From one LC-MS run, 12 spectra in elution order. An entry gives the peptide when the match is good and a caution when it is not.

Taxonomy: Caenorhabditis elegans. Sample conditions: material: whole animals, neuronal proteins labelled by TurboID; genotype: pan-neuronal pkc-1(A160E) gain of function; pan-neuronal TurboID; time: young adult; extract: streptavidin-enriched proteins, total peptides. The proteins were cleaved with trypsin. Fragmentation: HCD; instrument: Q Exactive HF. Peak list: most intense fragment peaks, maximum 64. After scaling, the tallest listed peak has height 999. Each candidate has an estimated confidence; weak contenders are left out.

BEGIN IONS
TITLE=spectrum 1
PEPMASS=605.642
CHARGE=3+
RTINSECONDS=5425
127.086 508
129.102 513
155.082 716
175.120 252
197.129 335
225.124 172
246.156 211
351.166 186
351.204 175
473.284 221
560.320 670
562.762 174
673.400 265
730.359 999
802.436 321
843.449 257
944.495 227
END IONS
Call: (-17.03)-QIGNLHHTEEISNLAR
Match confidence: probable
Lower-ranked matches: n/a
Calculated monoisotopic mass: 1813.9071 Da
Protein's organism: Caenorhabditis elegans
Fragment assignments: y1+ (175.120) | a2+ (197.129) | b2+ (225.124) | y2+ (246.156) | y4+ (473.284) | y5+ (560.320) | b10-H2O++ (562.762) | y6+ (673.400) | y15-H2O++ (843.449)

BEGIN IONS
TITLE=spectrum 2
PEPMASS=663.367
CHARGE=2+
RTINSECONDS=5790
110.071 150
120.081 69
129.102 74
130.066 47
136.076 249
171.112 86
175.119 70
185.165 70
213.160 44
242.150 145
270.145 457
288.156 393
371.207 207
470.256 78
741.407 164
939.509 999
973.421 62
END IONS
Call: SSIVPTPC(+57.02)IVPR
Match confidence: probable
Lower-ranked matches: n/a
Calculated monoisotopic mass: 1324.7173 Da
Protein's organism: Caenorhabditis elegans
Fragment assignments: y1+ (175.119) | int(IV-CO) (185.165) | int(IV) (213.160) | b3-H2O+ (270.145) | b3+ (288.156) | y6++ (371.207) | y8++ (470.256) | y6+ (741.407) | y8+ (939.509)

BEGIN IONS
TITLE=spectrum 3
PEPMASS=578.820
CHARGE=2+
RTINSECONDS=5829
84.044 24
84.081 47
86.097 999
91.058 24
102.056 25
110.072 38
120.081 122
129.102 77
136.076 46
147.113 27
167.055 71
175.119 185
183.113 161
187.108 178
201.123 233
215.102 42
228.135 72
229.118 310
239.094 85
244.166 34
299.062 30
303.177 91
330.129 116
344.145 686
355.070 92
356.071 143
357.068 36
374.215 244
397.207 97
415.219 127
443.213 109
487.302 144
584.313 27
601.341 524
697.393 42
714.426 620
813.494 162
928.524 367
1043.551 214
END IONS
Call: LDDVLNLAQR
Match confidence: secure
Lower-ranked matches: n/a
Calculated monoisotopic mass: 1155.6248 Da
Protein's organism: Caenorhabditis elegans
Fragment assignments: imm(Q-NH3) (84.044) | imm(L/I) (86.097) | y1+ (175.119) | int(DV-CO) (187.108) | a2+ (201.123) | int(DV) (215.102) | int(LN) (228.135) | b2+ (229.118) | y2+ (303.177) | int(DDV) (330.129) | b3+ (344.145) | y3+ (374.215) | a4+ (415.219) | b4+ (443.213) | y4+ (487.302) | y5-NH3+ (584.313) | y5+ (601.341) | y6-NH3+ (697.393) | y6+ (714.426) | y7+ (813.494) | y8+ (928.524) | y9+ (1043.551)

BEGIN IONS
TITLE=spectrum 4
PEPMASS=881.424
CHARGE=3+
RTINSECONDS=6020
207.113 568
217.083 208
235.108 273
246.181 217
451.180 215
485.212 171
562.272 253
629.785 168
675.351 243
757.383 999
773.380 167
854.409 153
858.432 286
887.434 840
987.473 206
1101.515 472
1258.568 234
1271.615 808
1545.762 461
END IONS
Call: YQNRIPDPC(+57.02)NIGLNETPEIENR
Match confidence: probable
Lower-ranked matches: n/a
Calculated monoisotopic mass: 2641.2555 Da
Protein's organism: Caenorhabditis elegans
Fragment assignments: b4+ (562.272) | b10++ (629.785) | b5+ (675.351) | y6+ (757.383) | y7+ (858.432) | b7+ (887.434) | y8+ (987.473) | y9+ (1101.515) | b10+ (1258.568) | y11+ (1271.615)

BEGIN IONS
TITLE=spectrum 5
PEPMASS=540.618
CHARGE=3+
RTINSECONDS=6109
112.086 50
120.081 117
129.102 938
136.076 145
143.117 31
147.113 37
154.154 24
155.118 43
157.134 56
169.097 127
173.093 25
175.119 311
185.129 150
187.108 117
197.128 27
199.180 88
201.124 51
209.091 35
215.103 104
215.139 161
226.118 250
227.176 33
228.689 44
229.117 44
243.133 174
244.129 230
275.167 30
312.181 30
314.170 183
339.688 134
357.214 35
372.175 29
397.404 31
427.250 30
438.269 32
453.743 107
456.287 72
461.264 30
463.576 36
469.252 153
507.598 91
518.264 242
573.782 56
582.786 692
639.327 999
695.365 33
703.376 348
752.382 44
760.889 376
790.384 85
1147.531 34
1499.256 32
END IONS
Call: VDKLEEVEEAFRR
Match confidence: secure
Lower-ranked matches: n/a
Calculated monoisotopic mass: 1618.8315 Da
Protein's organism: Caenorhabditis elegans
Fragment assignments: imm(R-NH3) (112.086) | imm(F) (120.081) | y1+ (175.119) | a2+ (187.108) | int(EV-CO) (201.124) | b2+ (215.103) | int(LE-CO) (215.139) | int(EV) (229.117) | int(LE) (243.133) | int(DK) (244.129) | y4++ (275.167) | y5++ (339.688) | int(DKL) (357.214) | int(LEE) (372.175) | b4-H2O+ (438.269) | y7++ (453.743) | b4+ (456.287) | y3-NH3+ (461.264) | y11+++ (469.252) | y12+++ (507.598) | y8++ (518.264) | y9-H2O++ (573.782) | y9++ (582.786) | y10++ (639.327) | y11++ (703.376) | y12-NH3++ (752.382) | y12++ (760.889) | y6-NH3+ (790.384) | y9-NH3+ (1147.531)

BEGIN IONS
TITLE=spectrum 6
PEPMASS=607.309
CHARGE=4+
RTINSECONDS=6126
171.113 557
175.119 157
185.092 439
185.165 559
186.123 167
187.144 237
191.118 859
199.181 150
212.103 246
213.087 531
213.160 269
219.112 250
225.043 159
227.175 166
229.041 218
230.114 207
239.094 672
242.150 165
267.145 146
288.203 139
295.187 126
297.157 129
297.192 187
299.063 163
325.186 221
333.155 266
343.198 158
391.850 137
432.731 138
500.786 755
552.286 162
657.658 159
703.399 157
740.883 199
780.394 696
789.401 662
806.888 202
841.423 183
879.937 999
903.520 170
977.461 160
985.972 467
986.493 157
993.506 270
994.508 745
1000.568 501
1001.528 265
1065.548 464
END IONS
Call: LGATLPDPSTLHTEEAREVFDK
Match confidence: probable
Lower-ranked matches: n/a
Calculated monoisotopic mass: 2425.2125 Da
Protein's organism: Caenorhabditis elegans
Fragment assignments: b2+ (171.113) | int(GAT-H2O) (212.103) | int(GAT) (230.114) | b3+ (242.150) | b4-H2O+ (325.186) | b4+ (343.198) | y7++ (432.731) | y17+++ (657.658) | y15++ (879.937) | y17-NH3++ (977.461) | y17++ (985.972) | y8+ (993.506)

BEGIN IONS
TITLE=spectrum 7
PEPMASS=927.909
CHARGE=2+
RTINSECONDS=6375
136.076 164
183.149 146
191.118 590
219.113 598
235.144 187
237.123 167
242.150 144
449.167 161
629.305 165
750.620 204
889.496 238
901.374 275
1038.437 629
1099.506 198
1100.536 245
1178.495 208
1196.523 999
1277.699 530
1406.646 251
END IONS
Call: AFDDPLGTGSADREDAFA
Match confidence: probable
Lower-ranked matches: n/a
Calculated monoisotopic mass: 1853.8068 Da
Protein's organism: Caenorhabditis elegans
Fragment assignments: a2+ (191.118) | b2+ (219.113) | y2+ (237.123) | b4+ (449.167) | y10+ (1038.437) | y12-H2O+ (1178.495) | y12+ (1196.523) | y14+ (1406.646)

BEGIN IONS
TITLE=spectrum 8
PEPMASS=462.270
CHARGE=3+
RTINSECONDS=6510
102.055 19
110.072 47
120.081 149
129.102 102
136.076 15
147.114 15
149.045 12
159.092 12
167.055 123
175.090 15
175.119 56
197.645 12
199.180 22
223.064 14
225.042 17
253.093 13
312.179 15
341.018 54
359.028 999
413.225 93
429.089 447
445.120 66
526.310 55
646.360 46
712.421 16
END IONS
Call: KLLIDEFITHR
Match confidence: secure
Lower-ranked matches: n/a
Calculated monoisotopic mass: 1383.7874 Da
Protein's organism: Caenorhabditis elegans
Fragment assignments: imm(E) (102.055) | imm(H) (110.072) | imm(F) (120.081) | y1+ (175.119) | y2+ (312.179) | y3+ (413.225) | y4+ (526.310) | b6+ (712.421)

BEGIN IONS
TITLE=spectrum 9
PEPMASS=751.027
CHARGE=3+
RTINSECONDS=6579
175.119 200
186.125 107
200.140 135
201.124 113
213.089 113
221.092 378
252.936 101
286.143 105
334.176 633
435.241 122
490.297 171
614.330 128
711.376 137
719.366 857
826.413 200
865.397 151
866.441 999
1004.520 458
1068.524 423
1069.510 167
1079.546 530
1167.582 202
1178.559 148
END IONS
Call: ETFEHELNTANVFNDTTIR
Match confidence: probable
Lower-ranked matches: n/a
Calculated monoisotopic mass: 2250.0553 Da
Protein's organism: Caenorhabditis elegans
Fragment assignments: y1+ (175.119) | y3-H2O++ (186.125) | b2-H2O+ (213.089) | y4+ (490.297) | y6+ (719.366) | y7+ (866.441) | y9+ (1079.546)

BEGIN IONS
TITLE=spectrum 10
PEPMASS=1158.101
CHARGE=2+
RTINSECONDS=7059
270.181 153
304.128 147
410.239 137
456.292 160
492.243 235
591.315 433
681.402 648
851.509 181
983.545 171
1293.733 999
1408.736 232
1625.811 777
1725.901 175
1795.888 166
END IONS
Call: VVAYSAVGC(+57.02)DPTIMGIGPAPAIR
Match confidence: probable
Lower-ranked matches: n/a
Calculated monoisotopic mass: 2314.1814 Da
Protein's organism: Caenorhabditis elegans
Fragment assignments: b3+ (270.181) | y4+ (456.292) | b6+ (591.315) | y7+ (681.402) | y9+ (851.509) | y13+ (1293.733) | y16+ (1625.811)

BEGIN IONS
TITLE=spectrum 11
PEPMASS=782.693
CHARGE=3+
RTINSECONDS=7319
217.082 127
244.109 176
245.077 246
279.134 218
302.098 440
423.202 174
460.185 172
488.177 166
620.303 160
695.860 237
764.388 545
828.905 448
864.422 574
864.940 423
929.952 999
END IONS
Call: DEGWMAEHMLIMGVTRPC(+57.02)GR
Match confidence: probable
Lower-ranked matches: n/a
Calculated monoisotopic mass: 2345.0537 Da
Protein's organism: Caenorhabditis elegans
Fragment assignments: a2+ (217.082) | int(GW) (244.109) | b2+ (245.077) | b3+ (302.098) | a4+ (460.185) | b4+ (488.177) | y12++ (695.860) | y13++ (764.388) | y14++ (828.905) | y15++ (864.422) | y16++ (929.952)

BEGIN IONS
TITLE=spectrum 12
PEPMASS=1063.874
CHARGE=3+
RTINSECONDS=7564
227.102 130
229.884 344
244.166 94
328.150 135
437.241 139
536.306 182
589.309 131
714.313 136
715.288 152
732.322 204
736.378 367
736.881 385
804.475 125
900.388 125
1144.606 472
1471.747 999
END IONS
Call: (-17.03)-QKDELIADWTPEPLVPETPQDHPVLNPK
Match confidence: uncertain
Lower-ranked matches: n/a
Fragment assignments: int(PE) (227.102) | y2+ (244.166) | int(TPE) (328.150) | int(PEPL) (437.241) | int(PEPLV) (536.306) | y13++ (736.378) | y13++ isotope (736.881) | y7+ (804.475) | y10+ (1144.606) | y13+ (1471.747)